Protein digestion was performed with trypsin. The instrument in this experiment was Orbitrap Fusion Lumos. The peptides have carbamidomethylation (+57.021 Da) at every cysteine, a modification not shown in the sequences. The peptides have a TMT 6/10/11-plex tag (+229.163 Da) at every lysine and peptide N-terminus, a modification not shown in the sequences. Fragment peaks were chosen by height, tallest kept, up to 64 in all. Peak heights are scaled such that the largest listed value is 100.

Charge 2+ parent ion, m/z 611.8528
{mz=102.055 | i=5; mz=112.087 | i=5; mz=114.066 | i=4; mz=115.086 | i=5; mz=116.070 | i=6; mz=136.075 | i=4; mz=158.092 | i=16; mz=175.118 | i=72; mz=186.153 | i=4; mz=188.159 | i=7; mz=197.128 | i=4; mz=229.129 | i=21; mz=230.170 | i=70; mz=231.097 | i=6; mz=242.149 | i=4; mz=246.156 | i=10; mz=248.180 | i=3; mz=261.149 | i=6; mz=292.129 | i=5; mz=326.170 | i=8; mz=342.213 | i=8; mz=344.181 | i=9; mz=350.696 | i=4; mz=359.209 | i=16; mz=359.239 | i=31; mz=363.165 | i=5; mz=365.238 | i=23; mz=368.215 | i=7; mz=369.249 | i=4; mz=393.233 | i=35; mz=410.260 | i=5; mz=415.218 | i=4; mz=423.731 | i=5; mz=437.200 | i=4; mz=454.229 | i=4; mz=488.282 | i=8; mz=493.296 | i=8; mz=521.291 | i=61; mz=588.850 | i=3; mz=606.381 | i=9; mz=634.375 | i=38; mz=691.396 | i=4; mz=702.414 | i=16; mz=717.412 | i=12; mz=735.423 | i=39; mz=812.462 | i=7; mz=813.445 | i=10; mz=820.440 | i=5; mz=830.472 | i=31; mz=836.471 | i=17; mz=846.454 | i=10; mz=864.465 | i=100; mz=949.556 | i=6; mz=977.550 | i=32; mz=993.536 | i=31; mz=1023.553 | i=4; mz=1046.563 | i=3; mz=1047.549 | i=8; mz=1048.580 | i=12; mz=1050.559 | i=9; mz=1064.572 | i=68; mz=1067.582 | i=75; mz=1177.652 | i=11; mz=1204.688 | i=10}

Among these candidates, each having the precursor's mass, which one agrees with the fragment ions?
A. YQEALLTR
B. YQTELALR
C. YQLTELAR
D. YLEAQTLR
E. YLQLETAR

YQLTELAR, labeled C. Matching b and y ions: 6 for A, 8 for B, 13 for C, 4 for D and 7 for E.

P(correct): 99%
Peak annotations:
864.47  b5+
175.12  y1+
230.17  cleaved tag
521.29  b2+
735.42  b4+
634.38  b3+
393.23  b1+
977.55  b6+
830.47  y7+
359.24  y3+
365.24  a1+
229.13  y2-NH3+
836.47  a5+
702.41  y6+
158.09  y1-NH3+
717.41  b4-H2O+
1048.58  b7+
246.16  y2+
846.45  b5-H2O+
813.45  y7-NH3+
344.18  int(LTE)
606.38  a3+
488.28  y4+
493.30  a2+
342.21  y3-NH3+
326.17  int(LTE-H2O)
812.46  y7-H2O+
231.10  int(TE)
949.56  a6+
112.09  R-NH3 immonium
102.06  E immonium
242.15  int(QL)
136.08  Y immonium
415.22  int(TELA)